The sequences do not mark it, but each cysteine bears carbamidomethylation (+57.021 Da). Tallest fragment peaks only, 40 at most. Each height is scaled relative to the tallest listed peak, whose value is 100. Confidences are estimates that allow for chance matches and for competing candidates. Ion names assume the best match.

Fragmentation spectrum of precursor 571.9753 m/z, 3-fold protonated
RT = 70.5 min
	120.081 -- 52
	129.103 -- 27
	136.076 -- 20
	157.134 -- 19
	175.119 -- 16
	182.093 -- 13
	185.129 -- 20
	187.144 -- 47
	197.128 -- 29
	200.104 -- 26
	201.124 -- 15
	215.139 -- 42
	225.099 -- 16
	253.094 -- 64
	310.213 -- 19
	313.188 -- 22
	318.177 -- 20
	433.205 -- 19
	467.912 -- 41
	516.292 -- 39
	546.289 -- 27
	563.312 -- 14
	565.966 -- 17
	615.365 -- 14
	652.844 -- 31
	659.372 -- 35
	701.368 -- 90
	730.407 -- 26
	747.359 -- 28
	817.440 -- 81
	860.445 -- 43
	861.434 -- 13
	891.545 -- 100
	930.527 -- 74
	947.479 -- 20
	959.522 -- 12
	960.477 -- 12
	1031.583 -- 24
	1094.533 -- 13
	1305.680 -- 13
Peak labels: 120.08 [Imm-F]; 136.08 [Imm-Y]; 175.12 [y1]; 182.09 [b2-H2O]; 200.10 [b2]; 313.19 [b3]; 467.91 [y12 3+]; 565.97 [p-H2O 3+]; 652.84 [y11 2+]; 701.37 [y12 2+]; 747.36 [y6]; 860.45 [y7]; 947.48 [y8]; 1094.53 [y9]
Putative peptide: QALPPLFSLGYHQSR [99%]
Modified residues: none
Calculated monoisotopic mass: 1712.8998 Da
Precursor mass error: +2.5 ppm
Matched intensity: 35%
Bond coverage: 8 of 14
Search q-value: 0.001
Organism: Mus musculus
Cleavage: one end was not made by the enzyme
Order taken from the database: Q1-A2, P5-L6, G10-S14

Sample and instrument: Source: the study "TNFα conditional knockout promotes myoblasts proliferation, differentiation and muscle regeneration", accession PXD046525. Sample organism: Mus musculus. Conditions of this sample: material: primary myoblasts; genotype: floxed control (Tnf flox); time: 2 days differentiation; extract: cytoplasmic protein fraction. Enzyme: trypsin. Note that the data were acquired on Orbitrap Exploris 480 with HCD fragmentation.